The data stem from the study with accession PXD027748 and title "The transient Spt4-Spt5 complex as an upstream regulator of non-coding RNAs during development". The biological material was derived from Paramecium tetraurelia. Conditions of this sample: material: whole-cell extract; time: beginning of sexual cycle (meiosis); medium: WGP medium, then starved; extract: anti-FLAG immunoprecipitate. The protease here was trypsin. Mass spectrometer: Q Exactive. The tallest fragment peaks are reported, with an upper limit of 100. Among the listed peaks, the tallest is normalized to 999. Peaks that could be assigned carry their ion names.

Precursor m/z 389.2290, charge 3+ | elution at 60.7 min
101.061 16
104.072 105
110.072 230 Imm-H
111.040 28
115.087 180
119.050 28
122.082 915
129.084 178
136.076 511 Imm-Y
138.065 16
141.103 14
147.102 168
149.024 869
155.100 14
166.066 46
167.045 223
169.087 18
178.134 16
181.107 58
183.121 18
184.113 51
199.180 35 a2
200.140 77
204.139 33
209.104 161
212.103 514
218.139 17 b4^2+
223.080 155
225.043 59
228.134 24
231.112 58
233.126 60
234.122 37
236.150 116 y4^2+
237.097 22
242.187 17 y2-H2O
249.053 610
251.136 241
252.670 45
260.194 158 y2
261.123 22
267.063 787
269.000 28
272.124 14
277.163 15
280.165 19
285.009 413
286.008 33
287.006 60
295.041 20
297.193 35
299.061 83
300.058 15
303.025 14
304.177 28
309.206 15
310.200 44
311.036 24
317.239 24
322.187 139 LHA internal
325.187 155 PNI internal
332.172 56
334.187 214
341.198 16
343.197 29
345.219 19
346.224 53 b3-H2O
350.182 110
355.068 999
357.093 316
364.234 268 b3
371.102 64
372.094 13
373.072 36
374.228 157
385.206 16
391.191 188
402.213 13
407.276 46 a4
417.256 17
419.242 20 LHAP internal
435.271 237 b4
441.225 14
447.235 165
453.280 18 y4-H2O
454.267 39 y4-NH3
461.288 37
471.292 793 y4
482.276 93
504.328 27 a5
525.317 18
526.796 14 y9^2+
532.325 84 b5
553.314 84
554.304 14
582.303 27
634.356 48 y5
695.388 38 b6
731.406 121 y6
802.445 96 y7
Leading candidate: LLHAPYPNIK [secure]
Calculated mass: 1164.6655 Da | Mass error: -0.3 ppm | Share of listed intensity explained: 26% | Cleavages seen: 6 of 9 | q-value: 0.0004 | Residues the ladder does not order: L2-H3, P7-N8, I9-K10